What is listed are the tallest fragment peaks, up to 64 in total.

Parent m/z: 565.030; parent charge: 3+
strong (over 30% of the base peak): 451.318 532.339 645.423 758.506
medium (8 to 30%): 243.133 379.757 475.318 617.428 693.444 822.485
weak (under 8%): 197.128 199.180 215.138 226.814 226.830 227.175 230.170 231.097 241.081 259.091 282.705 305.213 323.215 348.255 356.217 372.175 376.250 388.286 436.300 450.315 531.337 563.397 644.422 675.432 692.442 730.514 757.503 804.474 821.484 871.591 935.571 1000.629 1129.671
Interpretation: [+304.2071]-AVGIIIEELK[+304.2071]
Estimated confidence: firm
Modified residues: a TMTpro tag on the N-terminus and a TMTpro tag on K10
Intensity explained: 89%
Cleavages seen: 9 of 9
Taxon: Bdellovibrio bacteriovorus
Observed mass: 1692.068 Da
Annotated peaks:
199.180  int(II-28)
215.138  int(IE-28)
227.175  int(II)
231.097  int(EE-28)
241.081  int(EE-18)
243.133  int(IE)
259.091  int(EE)
282.705  y2^2
305.213  tag ion
348.255  a1
356.217  int(IIE)
372.175  int(IEE)
376.250  b1
451.318  y1
475.318  b2
532.339  b3
617.428  a4
645.423  b4
675.432  y3-18
693.444  y3
730.514  a5
758.506  b5
804.474  y4-18
822.485  y4
871.591  b6
935.571  y5
1000.629  b7
1129.671  b8

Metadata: Species of origin: Bdellovibrio bacteriovorus HD100. Experimental condition: strain: HD100 and K-12 MG1655; material: cell pellet; genotype: wild type; medium: Ca/HEPES buffer. Proteolysis was carried out with trypsin. Instrument = Orbitrap Fusion Lumos.